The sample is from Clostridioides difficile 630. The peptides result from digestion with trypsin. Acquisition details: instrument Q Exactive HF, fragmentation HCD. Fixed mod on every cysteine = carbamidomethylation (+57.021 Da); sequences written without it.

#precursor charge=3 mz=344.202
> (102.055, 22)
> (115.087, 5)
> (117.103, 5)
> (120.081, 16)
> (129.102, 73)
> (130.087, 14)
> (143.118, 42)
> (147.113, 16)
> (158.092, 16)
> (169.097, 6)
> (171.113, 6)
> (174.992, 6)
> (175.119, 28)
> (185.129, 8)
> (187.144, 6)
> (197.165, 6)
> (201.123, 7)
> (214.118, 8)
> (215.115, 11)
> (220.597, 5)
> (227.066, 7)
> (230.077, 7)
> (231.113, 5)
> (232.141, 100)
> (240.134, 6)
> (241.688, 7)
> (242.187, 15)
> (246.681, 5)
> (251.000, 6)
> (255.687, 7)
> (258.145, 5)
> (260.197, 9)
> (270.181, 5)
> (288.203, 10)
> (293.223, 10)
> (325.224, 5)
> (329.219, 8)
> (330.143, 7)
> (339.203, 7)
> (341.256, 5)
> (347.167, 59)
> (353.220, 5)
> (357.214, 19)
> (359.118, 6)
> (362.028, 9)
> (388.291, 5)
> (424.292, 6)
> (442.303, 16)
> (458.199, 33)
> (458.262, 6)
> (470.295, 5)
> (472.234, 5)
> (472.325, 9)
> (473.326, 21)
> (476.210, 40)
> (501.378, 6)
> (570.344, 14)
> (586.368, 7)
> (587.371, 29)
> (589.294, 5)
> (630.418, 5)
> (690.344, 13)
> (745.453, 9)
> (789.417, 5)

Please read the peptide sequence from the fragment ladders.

The neutral mass calculated from the precursor m/z 344.202 and charge 3+ is 1029.584 Da.

Start at 19.018 (water plus a proton) and follow the y series from the C-terminus:
y1 175.119: +156.101 = R
y2 232.141: +57.022 = G
y3 347.167: +115.026 = D
y4 476.210: +129.043 = E
y5 589.294: +113.084 = L/I
y6 690.344: +101.050 = T
y7 789.417: +99.073 = V
Beyond the last y ion, up to the whole peptide (MH+): 241.17 = a gap that may be K + L/I (this step gives no order)

b series | from N-terminus | start H+ (1.007):
b2 242.187: +241.180 = a gap that may be K + L/I (this step gives no order)
b3 341.256: +99.069 = V
b4 442.303: +101.047 = T

Together the steps give [241.180 Da]VTLEDGR, with each open stretch written as its mass. L = Leu or Ile.

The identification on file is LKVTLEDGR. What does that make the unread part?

241.180 Da is LK, whose residues add up to 241.179.
Whole peptide: calculated 1029.582 Da, measured 1029.584.

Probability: 0.99
Ions assigned: 102.055 immonium E, 158.092 y_1-NH3, 175.119 y_1, 201.123 int(VT), 215.115 y_2-NH3, 232.141 y_2, 242.187 b_2, 329.219 int(KVT), 330.143 y_3-NH3, 341.256 b_3, 347.167 y_3, 424.292 b_4-H2O, 442.303 b_4, 458.199 y_4-H2O, 476.210 y_4, 589.294 y_5, 690.344 y_6, 789.417 y_7